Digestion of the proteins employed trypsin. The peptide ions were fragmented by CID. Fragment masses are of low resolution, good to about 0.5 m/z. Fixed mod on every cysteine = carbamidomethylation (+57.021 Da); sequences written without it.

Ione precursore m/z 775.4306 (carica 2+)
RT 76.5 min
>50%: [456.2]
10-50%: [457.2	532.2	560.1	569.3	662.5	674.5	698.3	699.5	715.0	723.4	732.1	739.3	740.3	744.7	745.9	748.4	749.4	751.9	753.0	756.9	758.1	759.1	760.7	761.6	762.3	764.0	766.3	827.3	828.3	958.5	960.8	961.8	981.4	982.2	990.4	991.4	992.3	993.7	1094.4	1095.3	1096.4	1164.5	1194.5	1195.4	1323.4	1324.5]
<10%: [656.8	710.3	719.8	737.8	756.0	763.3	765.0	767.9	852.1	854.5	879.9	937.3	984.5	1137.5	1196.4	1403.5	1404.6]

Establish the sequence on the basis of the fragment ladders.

From precursor m/z 775.4306 and charge 2+, the neutral mass comes to 1548.847 Da.

y series, read from the C-terminus, beginning at water plus a proton (19.018):
y? 456.2: +437.2 = residues not identified by this step
y? 698.3: +242.1 = a mass that would fit E + L/I, or K/Q + N
y? 827.3: +129.0 = E
y? 990.4: +163.1 = Y
y? 1137.5: +147.1 = F
y? 1194.5: +57.0 = G
y? 1323.4: +128.9 = E
From the end of the y ladder to the whole peptide (MH+): 226.5 = a mass that would fit E + P, or L/I + L/I

b series, read from the N-terminus, starting from a proton (1.007):
b? 560.1: +559.1 = residues not identified by this step
b? 723.4: +163.3 = Y
b? 981.4: +258.0 = a gap consistent with E + E
b? 1094.4: +113.0 = L/I
b? 1403.5: +309.1 = residues not identified by this step
The last b ion falls 128.3 short of MH+ minus water, which corresponds to K/Q

The complement of y 698.3 lies 128.8 from b 981.4: E

So far the sequence reads (226.5 Da)EGFYEEL(309.1 Da)(K/Q), with masses in place of the unread parts. L is written for L/I.

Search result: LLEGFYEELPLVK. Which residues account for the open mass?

226.5 Da is LL, whose residues add up to 226.168.
309.1 Da is PLV, whose residues add up to 309.205.
Peptide mass: 1548.844 Da (calculated).

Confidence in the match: very high
Labelled peaks: 456.2 y4 | 698.3 y6 | 827.3 y7 | 990.4 y8 | 1137.5 y9 | 1194.5 y10 | 1323.4 y11 | 560.1 b5 | 723.4 b6 | 981.4 b8 | 1094.4 b9 | 1403.5 b12 | 532.2 a5 | 569.3 y5 or y9++ | 766.3 prec-H2O++ | 457.2 y4 M+1 | 991.4 y8 M+1 | 1095.3 b9 M+1 | 1404.6 b12 M+1